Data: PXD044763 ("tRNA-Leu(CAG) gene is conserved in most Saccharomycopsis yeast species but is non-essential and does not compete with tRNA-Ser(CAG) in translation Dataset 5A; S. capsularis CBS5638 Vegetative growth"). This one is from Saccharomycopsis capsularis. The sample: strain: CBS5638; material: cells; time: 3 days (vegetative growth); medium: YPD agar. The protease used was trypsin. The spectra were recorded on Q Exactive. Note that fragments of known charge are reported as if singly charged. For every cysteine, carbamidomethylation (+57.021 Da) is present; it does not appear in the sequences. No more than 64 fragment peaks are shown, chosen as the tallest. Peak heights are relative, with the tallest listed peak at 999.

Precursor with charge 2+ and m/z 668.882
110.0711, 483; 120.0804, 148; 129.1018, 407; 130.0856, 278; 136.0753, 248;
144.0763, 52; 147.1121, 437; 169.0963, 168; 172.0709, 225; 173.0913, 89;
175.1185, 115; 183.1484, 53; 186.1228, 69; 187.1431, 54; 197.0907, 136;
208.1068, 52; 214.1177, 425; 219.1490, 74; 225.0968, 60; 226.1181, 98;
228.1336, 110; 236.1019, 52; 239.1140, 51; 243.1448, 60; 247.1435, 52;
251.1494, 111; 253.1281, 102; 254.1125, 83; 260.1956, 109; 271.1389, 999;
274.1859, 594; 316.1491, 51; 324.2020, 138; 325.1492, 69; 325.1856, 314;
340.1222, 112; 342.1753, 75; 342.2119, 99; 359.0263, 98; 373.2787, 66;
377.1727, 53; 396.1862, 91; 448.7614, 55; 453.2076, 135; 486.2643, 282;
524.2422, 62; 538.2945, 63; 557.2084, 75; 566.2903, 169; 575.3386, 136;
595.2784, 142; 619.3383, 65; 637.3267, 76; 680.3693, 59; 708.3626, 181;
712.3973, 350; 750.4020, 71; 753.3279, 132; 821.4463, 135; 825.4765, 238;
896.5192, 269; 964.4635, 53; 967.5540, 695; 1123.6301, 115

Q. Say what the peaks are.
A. 147.1121 is y1 +K; 260.1956 is y2 +I; 373.2787 is y3 +L; 575.3386 is y5 +SD; 712.3973 is y6 +H; 825.4765 is y7 +L; 896.5192 is y8 +A; 448.7614 is y8++; 967.5540 is y9 +A; 214.1177 is b2 +VN; 271.1389 is b3 +G; 129.1018 is y1-H2O; 130.0856 is y1-NH3; 197.0907 is b2-NH3; 253.1281 is b3-H2O; 254.1125 is b3-NH3; 186.1228 is a2; 243.1448 is a3; 144.0763 is internal-NG-CO; 172.0709 is internal-NG; 225.0968 is internal-HS; 228.1336 is internal-GVA; 251.1494 is internal-LH; 316.1491 is internal-SDL; 340.1222 is internal-HSD; 342.1753 is internal-NGVA; 453.2076 is internal-LHSD; 110.0711 is imm(H)

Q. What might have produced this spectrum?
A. VNGVAALHSDLIK - 0.99

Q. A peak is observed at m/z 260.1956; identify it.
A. The m/z 260.1956 peak is y2, meaning the last 2 residues (IK), charge 1+.